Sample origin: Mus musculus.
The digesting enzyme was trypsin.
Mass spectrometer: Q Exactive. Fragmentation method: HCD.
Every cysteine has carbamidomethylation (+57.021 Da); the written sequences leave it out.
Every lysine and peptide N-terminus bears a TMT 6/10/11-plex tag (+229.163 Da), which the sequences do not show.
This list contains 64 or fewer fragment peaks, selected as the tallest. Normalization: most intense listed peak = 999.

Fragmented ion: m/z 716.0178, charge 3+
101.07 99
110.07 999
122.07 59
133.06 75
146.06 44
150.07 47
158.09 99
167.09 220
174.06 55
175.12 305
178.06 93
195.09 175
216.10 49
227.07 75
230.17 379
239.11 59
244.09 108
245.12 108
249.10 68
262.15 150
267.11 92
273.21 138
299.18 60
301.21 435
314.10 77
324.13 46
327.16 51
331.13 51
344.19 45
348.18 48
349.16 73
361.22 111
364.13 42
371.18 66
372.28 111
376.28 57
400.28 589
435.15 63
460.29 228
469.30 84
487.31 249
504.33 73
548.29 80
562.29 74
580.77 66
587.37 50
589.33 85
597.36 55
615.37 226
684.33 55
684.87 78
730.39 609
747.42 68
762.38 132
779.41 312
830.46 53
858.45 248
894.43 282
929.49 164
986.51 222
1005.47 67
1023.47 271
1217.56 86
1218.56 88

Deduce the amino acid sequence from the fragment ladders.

A neutral mass of 2145.032 Da follows from the precursor at m/z 716.0178 with charge 3+.

y ladder (C-terminus first), start = water + proton (19.018):
y1 175.12: +156.10 = R
y2 262.15: +87.03 = S
y3 361.22: +99.07 = V
y4 460.29: +99.07 = V
y5 589.33: +129.04 = E
y6 779.41: +190.08 = W(+3.99)
y7 894.43: +115.02 = D
y8 1023.47: +129.04 = E
y10 1217.56: +194.09 = a gap that may be G + H, or P + P (this step gives no order)
Delta mass, final y ion to intact peptide (MH+): 928.48 = unidentified residues

b ions: N-terminus first, starting mass one proton (1.007):
b1 301.21: +300.20 = A with the terminal +229.16
b2 400.28: +99.07 = V
b3 487.31: +87.03 = S
b4 615.37: +128.06 = Q
b5 730.39: +115.02 = D
b6 858.45: +128.06 = Q
b7 929.49: +71.04 = A
b8 986.51: +57.02 = G

Between the cleavages of b 986.51 and y 1023.47, by the precursor mass: 137.07 = H

The assignment is AVSQDQAGHEDW(kyn)EVVSR, and calculation gives its mass as 2145.029 Da.

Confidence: 90%
Fragment assignments:
101.07  immonium Q
110.07  immonium H
158.09  y1-NH3
167.09  GH-CO internal
175.12  y1
195.09  GH internal
216.10  SQ internal
230.17  tag ion
239.11  HE-CO internal
244.09  QD internal
245.12  y2-NH3
249.10  HE-H2O internal
262.15  y2
267.11  HE internal
273.21  a1
301.21  b1
324.13  GHE internal
331.13  SQD internal
344.19  y3-NH3
361.22  y3
372.28  a2
400.28  b2
435.15  EDW(kyn) internal
460.29  y4
469.30  b3-H2O
487.31  b3
562.29  b9^2
580.77  y9^2
587.37  a4
589.33  y5
597.36  b4-H2O
615.37  b4
684.33  b11^2
730.39  b5
762.38  y6-NH3
779.41  y6
830.46  a6
858.45  b6
894.43  y7
929.49  b7
986.51  b8
1005.47  y8-H2O
1023.47  y8
1217.56  y10
1218.56  y10 M+1